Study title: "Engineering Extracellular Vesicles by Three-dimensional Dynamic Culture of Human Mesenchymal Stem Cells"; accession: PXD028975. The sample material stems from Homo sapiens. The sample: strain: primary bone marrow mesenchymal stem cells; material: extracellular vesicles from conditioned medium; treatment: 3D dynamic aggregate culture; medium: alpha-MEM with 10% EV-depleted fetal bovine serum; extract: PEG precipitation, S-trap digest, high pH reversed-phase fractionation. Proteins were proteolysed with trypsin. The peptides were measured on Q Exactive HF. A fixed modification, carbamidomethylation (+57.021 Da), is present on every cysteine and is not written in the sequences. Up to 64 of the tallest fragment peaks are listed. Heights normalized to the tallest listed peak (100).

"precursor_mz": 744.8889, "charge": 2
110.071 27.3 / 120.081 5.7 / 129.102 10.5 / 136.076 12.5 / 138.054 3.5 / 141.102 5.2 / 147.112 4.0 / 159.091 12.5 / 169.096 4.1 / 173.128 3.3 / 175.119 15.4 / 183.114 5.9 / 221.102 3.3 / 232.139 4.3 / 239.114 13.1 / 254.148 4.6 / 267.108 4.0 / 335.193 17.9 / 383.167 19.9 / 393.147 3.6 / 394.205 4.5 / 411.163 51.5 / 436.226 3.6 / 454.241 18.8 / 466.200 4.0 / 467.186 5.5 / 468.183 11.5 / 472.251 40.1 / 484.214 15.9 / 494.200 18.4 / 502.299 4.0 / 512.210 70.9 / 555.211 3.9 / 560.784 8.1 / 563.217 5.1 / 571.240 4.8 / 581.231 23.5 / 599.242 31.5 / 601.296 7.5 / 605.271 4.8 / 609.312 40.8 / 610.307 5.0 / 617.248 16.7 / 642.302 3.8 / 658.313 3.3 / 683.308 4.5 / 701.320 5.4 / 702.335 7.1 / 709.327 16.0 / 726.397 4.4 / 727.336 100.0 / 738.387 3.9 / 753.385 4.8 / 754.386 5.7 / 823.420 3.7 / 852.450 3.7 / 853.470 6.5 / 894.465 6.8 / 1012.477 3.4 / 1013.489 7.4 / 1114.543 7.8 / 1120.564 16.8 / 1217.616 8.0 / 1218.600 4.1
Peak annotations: 175.119 (y1), 823.420 (y7), 894.465 (y8), 1120.564 (y10), 560.784 (y10(2+)), 1217.616 (y11), 609.312 (y11(2+)), 183.114 (b2-18), 254.148 (b3-18), 173.128 (a2), 136.076 (immonium Y)
Hits:
* VTAPPEAEYSGLVR (confidence 90%)
Modified residues: none | Calculated monoisotopic mass: 1487.7620 Da | Mass error: +0.8 ppm | Backbone bonds with an ion: 5 of 13 | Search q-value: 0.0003 | Taxon: Homo sapiens | Neutral mass: 1487.763 Da